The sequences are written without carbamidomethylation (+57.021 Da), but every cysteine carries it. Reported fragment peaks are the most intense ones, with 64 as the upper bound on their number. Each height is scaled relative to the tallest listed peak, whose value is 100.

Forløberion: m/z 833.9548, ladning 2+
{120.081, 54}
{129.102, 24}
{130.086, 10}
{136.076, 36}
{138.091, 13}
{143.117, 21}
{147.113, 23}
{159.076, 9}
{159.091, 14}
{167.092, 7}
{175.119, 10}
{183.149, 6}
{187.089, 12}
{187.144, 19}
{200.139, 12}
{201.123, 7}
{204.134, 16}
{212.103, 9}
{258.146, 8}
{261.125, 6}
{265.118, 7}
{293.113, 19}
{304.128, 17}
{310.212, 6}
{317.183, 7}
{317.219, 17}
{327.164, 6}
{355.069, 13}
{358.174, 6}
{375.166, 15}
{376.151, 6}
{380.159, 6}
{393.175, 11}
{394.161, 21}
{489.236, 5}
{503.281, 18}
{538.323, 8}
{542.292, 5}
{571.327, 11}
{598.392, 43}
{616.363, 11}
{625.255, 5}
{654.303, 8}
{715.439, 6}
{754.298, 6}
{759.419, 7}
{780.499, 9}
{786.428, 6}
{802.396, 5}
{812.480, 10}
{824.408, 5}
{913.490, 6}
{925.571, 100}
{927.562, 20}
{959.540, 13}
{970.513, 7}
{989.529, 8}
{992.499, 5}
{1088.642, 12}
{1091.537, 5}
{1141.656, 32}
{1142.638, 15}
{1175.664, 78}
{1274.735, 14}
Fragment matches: 120.081 -> immonium F, 129.102 -> y1-18, 130.086 -> y1-17, 136.076 -> immonium Y, 147.113 -> y1, 159.076 -> int SA, 258.146 -> y2-17, 261.125 -> int YP, 304.128 -> b3-18, 310.212 -> int PIV, 375.166 -> b4-18, 393.175 -> b4, 503.281 -> y4, 538.323 -> int PIVID, 616.363 -> y5, 715.439 -> y6, 925.571 -> y8, 1088.642 -> y9, 1175.664 -> y10, 1274.735 -> y11
Best candidate: FSSAVSYPIVIDLQK (0.99)
Mods: none; Calculated monoisotopic mass: 1665.8978 Da; Mass error: -1.6 ppm; Backbone bonds with an ion: 8 of 14; Protein match: MG2 domain-containing protein (Fjoh_1434, A5FK07); Location: 214-228; Order not shown by the fragments: F1-A4, P8-I9, D12-Q14

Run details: The sample originates from Flavobacterium johnsoniae. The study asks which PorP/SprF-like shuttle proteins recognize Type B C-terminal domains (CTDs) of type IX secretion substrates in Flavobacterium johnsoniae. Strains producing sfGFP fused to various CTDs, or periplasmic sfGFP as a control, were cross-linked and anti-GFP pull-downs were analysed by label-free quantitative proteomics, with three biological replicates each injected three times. The sample: strain: CJ1827 (streptomycin-resistant derivative of ATCC 17061); material: cell lysate; medium: Casitone Yeast Extract (CYE); extract: anti-GFP co-immunoprecipitation after DSSO cross-linking. Digested with trypsin. The peptides were measured on Q Exactive Plus. Note that fragments of known charge are reported as if singly charged.